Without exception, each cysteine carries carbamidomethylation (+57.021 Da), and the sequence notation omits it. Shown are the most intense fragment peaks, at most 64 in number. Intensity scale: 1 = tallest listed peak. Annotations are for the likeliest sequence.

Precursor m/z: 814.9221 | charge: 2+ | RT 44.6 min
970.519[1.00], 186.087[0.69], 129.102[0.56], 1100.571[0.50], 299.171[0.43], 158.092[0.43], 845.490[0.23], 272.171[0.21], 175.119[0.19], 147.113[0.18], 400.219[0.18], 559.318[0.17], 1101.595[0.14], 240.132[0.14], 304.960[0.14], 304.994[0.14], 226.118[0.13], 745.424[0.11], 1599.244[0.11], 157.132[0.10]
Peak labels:
* 147.11 = y(1)
* 559.32 = y(5)
* 745.42 = y(7)
* 186.09 = b(2)
* 299.17 = b(3)
* 400.22 = b(4)
* 129.10 = y(1)-18
* 158.09 = a(2)
* 226.12 = internal QP
Possible sequences:
#1 NAITMQPQSVQGLNK, 99%
Formula: C68H117N21O23S | Error: -3.4 ppm | Explained intensity: 50% | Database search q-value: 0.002 | Protein: Transcriptional activator GLI3 (Gli3, Q61602) | Precursor neutral mass: 1627.830 Da | Order not shown by the fragments: N1-A2, M5-Q8, S9-V10, Q11-N14

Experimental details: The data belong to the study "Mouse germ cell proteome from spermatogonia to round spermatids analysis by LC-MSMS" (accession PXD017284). The sample was sourced from Mus musculus. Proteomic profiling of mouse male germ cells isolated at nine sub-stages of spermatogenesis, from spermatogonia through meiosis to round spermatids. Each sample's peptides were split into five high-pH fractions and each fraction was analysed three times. Recorded for this sample: material: male germ cells; fraction: fraction 4. Digested with trypsin. Mass spectrometer Q Exactive HF, fragmentation HCD.